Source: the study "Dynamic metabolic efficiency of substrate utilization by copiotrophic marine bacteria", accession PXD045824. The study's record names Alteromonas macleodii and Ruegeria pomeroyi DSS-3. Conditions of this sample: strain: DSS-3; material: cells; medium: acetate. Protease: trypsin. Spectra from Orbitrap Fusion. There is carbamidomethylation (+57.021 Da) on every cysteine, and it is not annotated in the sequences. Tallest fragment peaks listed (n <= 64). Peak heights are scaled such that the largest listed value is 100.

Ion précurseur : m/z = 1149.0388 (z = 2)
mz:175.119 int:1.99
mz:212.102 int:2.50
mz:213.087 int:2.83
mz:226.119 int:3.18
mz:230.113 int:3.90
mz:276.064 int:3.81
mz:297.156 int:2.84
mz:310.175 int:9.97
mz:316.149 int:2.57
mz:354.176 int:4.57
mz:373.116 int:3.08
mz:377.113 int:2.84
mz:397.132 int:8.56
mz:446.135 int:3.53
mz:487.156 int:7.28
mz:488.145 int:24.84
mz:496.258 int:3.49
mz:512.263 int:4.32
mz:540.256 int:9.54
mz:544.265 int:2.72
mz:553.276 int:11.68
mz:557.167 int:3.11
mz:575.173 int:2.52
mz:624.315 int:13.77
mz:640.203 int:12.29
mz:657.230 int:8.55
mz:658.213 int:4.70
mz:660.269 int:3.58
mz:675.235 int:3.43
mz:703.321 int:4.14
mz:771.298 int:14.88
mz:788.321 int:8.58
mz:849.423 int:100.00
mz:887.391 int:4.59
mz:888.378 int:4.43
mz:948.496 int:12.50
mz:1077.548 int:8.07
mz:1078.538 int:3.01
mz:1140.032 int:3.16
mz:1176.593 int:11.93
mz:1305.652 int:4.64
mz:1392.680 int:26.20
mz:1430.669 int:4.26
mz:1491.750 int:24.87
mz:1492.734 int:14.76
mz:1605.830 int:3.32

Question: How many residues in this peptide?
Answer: Number of residues: 20.

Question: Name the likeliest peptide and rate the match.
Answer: QTCDSTIVSEVEVPQAGWYK, 0.99

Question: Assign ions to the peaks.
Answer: 212.102 = b2-H2O; 213.087 = b2-NH3; 226.119 = PQ internal; 230.113 = b2; 276.064 = CD internal; 297.156 = PQA internal; 310.175 = y2; 316.149 = VSE internal; 354.176 = PQAG internal; 373.116 = b3-NH3; 377.113 = TCD internal; 487.156 = b4-H2O; 488.145 = b4-NH3; 496.258 = y3; 540.256 = PQAGW internal; 553.276 = y4; 575.173 = b5-NH3; 624.315 = y5; 675.235 = b6-H2O; 703.321 = PQAGWY internal; 788.321 = b7-H2O; 849.423 = y7; 887.391 = b8-H2O; 888.378 = b8-NH3; 948.496 = y8; 1077.548 = y9; 1140.032 = precursor-H2O^2; 1176.593 = y10; 1305.652 = y11; 1392.680 = y12; 1430.669 = b13-H2O; 1491.750 = y13

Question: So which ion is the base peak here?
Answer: Assignment for m/z 849.423: y7, i.e. the last 7 residues (PQAGWYK), charge 1+.

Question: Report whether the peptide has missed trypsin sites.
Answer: No missed cleavages.